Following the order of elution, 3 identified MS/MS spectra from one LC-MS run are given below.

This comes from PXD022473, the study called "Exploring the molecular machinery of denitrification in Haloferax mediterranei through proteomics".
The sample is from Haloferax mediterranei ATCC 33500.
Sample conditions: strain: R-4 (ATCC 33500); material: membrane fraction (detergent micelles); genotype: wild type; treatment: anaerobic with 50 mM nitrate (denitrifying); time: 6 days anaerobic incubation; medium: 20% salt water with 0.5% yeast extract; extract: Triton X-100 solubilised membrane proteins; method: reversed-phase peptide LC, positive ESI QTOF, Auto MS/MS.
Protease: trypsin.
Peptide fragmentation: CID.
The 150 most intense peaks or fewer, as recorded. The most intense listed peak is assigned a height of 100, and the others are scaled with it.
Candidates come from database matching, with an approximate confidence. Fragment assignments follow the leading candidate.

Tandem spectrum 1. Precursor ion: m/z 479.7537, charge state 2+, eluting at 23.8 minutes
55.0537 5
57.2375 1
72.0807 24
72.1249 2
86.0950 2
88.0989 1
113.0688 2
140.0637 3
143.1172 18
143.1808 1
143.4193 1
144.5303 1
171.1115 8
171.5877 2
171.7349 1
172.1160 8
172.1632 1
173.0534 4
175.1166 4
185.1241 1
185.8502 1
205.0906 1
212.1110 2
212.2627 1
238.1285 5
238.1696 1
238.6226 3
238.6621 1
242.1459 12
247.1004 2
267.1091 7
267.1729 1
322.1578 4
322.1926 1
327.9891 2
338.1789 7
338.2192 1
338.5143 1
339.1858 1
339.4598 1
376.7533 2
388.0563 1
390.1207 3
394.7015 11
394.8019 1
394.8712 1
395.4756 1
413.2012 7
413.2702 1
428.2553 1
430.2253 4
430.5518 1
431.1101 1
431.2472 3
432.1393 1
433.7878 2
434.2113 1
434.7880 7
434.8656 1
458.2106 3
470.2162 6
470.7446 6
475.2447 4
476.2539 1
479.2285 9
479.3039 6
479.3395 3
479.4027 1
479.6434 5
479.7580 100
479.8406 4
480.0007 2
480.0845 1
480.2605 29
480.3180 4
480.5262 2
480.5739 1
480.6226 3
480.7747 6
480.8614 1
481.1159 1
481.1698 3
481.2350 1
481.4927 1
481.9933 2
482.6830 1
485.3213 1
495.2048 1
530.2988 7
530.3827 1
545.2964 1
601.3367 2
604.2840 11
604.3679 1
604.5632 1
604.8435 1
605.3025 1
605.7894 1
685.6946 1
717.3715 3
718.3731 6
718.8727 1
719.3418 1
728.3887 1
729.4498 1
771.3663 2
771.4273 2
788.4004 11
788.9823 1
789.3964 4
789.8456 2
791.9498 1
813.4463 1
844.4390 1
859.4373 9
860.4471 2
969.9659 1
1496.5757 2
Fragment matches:
  72.08 immonium V
  86.10 immonium L/I
  143.12 a2
  171.11 b2
  175.12 y1
  242.15 b3
  267.11 internal EH
  338.18 y2
  339.19 y2 isotope
  394.70 y6^2
  430.23 y7^2
  458.21 y3-17
  470.74 precursor-18^2
  475.24 y3
  479.76 precursor^2
  604.28 y4
  717.37 y5
  771.37 y6-17
  788.40 y6
  859.44 y7
  860.45 y7 isotope
Candidate: VAALEHYR
Probability: 90%
Chemical formula: C43H67N13O12
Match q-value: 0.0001
Observed mass: 957.493 Da
Order not shown by the fragments: none

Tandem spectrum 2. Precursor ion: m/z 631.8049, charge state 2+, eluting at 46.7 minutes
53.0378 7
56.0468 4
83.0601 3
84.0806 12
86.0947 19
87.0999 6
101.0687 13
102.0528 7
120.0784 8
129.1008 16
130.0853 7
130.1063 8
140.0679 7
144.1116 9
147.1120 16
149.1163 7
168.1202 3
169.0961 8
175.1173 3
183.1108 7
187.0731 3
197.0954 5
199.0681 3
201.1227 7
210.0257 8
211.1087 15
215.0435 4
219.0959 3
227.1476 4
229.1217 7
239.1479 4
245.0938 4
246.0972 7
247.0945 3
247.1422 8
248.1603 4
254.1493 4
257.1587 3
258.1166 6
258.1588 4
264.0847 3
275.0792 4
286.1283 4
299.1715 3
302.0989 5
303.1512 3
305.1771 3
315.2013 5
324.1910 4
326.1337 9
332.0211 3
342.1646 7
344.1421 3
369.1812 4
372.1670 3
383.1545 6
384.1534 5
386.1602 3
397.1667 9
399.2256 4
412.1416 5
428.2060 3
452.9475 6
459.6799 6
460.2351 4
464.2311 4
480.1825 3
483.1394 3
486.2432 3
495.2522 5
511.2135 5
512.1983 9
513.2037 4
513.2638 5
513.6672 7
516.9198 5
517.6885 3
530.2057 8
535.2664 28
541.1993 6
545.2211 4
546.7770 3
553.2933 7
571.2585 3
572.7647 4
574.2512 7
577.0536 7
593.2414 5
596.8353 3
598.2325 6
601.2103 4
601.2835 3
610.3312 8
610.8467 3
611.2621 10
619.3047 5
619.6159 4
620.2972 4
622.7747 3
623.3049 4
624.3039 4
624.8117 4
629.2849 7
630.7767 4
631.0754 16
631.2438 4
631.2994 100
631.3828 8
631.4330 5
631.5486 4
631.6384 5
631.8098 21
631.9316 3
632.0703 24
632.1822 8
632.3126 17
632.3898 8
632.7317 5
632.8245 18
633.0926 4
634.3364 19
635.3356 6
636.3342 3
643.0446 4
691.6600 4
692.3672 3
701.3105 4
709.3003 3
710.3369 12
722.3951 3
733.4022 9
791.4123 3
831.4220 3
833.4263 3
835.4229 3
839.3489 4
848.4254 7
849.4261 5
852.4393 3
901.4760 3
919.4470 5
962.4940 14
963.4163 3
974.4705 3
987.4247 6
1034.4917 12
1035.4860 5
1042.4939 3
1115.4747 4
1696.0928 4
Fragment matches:
  175.12 y1
  201.12 a2
  211.11 b2-18
  229.12 b2
  258.16 y2-18
  302.10 internal DAD
  326.13 b3-18
  344.14 b3
  397.17 b4-18
  460.24 y9^2
  464.23 y4
  512.20 b5-18
  513.20 b5-18 isotope
  530.21 b5
  535.27 y5
  601.28 a6
  611.26 b6-18
  623.30 precursor-17^2
  629.28 b6
  631.81 precursor^2
  634.34 y6
  635.34 y6 isotope
  636.33 y6 2nd isotope
  710.34 b7-18
  733.40 y7
  848.43 y8
  849.43 y8 isotope
  1034.49 y10
  1035.49 y10 isotope
Candidate: EVDADVVAMGTR
Probability: 99%
Chemical formula: C51H87N15O20S
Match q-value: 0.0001
Observed mass: 1261.595 Da
Order not shown by the fragments: E1-V2, M9-T11

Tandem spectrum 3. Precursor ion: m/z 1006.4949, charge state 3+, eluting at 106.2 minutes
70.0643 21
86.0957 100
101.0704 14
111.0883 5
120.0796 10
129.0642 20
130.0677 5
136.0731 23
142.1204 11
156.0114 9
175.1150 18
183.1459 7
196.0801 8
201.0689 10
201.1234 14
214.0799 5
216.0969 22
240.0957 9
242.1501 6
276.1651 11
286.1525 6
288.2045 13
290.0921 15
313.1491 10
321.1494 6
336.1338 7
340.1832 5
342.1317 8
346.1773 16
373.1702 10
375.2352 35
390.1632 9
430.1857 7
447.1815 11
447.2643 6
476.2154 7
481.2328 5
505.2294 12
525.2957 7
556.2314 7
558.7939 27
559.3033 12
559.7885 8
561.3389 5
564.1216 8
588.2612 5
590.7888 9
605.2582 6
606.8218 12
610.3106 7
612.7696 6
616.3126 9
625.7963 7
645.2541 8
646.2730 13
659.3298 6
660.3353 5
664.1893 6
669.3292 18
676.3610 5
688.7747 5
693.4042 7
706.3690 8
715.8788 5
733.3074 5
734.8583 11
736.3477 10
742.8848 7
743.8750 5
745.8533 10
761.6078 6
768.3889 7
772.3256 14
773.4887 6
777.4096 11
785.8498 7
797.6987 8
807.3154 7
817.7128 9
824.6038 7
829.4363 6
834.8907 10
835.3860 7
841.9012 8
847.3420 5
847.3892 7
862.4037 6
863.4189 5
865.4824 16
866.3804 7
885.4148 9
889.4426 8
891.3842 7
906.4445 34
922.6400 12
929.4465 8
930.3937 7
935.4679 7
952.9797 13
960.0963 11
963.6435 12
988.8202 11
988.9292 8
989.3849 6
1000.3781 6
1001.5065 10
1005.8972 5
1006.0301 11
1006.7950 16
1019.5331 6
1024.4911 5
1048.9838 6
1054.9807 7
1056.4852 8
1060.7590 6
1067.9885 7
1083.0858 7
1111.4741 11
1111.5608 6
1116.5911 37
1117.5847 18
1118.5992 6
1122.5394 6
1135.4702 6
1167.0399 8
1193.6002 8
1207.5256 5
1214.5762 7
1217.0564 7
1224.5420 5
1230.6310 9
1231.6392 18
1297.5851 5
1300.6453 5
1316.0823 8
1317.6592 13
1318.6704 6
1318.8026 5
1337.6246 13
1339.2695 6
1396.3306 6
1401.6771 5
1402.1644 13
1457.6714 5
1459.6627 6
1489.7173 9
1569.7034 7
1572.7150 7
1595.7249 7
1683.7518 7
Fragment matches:
  70.06 immonium P
  86.10 immonium L/I
  136.07 immonium Y
  216.10 b2
  288.20 y2
  313.15 b3
  375.24 y3
  390.16 internal PYE
  476.22 b4
  558.79 y10^2
  561.34 y5
  605.26 b5
  606.82 y11-18^2
  645.25 b6-17
  659.33 y12^2
  676.36 y6
  715.88 y13^2
  733.31 b7
  772.33 b8-18
  777.41 y7
  889.44 y8-17
  891.38 b9
  906.44 y8
  930.39 b10-18
  1001.51 y9-18
  1019.53 y9
  1111.47 b11
  1116.59 y10
  1117.58 y10 isotope
  1207.53 b12-17
  1224.54 b12
  1230.63 y11
  1300.65 y12-17
  1317.66 y12
  1318.67 y12 isotope
  1337.62 b13
  1401.68 y26^2
  1569.70 b15-18
Candidate: TNPYEGAGTGYLLYSLSNPLETDSVSLR
Probability: 99%
Chemical formula: C133H205N33O47
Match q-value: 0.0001
Observed mass: 3016.463 Da
Order not shown by the fragments: T1-N2, G6-A7, G8-T9, G10-Y11, Y14-S15, S24-V25, L27-R28